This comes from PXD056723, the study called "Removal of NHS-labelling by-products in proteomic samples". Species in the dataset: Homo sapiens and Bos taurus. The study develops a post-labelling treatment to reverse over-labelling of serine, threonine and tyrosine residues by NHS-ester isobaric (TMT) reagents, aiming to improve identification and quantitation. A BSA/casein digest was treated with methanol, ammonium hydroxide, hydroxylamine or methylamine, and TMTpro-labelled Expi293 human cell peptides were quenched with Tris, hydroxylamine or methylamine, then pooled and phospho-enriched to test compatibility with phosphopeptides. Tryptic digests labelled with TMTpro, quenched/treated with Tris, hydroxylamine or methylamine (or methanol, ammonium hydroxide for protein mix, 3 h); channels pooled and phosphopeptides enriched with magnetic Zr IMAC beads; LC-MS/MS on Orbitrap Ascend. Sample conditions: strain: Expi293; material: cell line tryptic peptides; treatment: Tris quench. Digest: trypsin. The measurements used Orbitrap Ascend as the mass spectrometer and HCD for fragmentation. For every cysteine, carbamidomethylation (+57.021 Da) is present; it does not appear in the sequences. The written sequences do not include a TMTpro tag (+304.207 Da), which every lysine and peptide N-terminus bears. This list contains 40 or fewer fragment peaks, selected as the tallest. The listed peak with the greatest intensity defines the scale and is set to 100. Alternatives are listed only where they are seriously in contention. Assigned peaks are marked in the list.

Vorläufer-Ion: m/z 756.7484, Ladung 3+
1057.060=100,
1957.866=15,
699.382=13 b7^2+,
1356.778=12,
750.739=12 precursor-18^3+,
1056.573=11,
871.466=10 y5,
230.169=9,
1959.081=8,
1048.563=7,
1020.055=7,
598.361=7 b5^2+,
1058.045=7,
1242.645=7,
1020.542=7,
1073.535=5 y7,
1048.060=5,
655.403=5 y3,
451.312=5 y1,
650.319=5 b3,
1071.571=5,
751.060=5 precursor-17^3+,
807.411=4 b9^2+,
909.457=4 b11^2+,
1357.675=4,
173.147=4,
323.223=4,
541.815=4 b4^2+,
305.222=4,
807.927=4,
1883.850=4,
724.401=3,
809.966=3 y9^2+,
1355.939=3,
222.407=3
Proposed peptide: SEEKISDSEGFK - 99%
Modified residues: only the fixed ones
Formula: C81[13C]21H165N17[15N]6O33
Calculated mass: 2267.2467 Da
Explained intensity: 26%
Backbone bonds with an ion: 6 of 11
Order not shown by the fragments: S1-E3, S6-D7, S8-E9, G10-F11